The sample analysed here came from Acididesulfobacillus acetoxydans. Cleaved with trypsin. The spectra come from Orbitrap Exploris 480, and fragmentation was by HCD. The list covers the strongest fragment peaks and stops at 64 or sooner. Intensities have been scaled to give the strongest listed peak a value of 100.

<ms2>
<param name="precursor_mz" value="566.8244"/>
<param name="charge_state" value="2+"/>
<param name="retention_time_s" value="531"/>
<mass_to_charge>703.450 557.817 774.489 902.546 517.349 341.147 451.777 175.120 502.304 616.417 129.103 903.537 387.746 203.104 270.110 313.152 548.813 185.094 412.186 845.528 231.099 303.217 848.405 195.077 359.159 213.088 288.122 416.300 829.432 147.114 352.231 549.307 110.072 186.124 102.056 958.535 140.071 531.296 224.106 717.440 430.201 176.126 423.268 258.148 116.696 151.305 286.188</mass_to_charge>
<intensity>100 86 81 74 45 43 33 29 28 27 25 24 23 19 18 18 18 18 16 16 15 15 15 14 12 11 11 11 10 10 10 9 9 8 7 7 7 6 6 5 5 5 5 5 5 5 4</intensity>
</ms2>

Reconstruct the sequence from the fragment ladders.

The uncharged mass of the precursor at m/z 566.8244 (2+) is 1131.634 Da.

The y-ion series, read from the C-terminus, with a start of 19.018 (water plus a proton):
y1 175.120: +156.102 = R
y2 303.217: +128.097 = K
y3 416.300: +113.083 = L/I
y4 517.349: +101.049 = T
y5 616.417: +99.068 = V
y6 703.450: +87.033 = S
y7 774.489: +71.039 = A
y8 845.528: +71.039 = A
y9 902.546: +57.018 = G
Subtracting the last y ion from MH+: 230.10 = a gap that could be E + T, or M + V

Take a proton (1.007) as the start and read the b series from the N-terminus:
b2 231.099: +230.092 = a gap that could be E + T, or M + V
b3 288.122: +57.023 = G
b4 359.159: +71.037 = A
b5 430.201: +71.042 = A
b(n) 958.535: +528.334 = an unread stretch
Remainder from the last b ion to MH+ minus water: 156.10 = R

Together the steps give [gap 230.092]GAASVTLKR, with each open stretch written as its mass. L is written for L/I.

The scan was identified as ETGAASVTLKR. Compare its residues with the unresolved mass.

230.092: ET, 230.090 by calculation
Peptide mass: 1131.625 Da (calculated).

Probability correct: 0.99
Marked peaks: 703.45 y6, 557.82 p-H2O++, 774.49 y7, 902.55 y9, 517.35 y4, 341.15 b4-H2O, 451.78 y9++, 175.12 y1, 502.30 y10++, 616.42 y5, 387.75 y7++, 203.10 a2, 270.11 b3-H2O, 412.19 b5-H2O, 845.53 y8, 231.10 b2, 303.22 y2, 359.16 b4, 213.09 b2-H2O, 288.12 b3, 416.30 y3, 352.23 y6++, 102.06 a1, 958.54 b10, 430.20 b5, 423.27 y8++, 258.15 internal ASV, 286.19 y2-NH3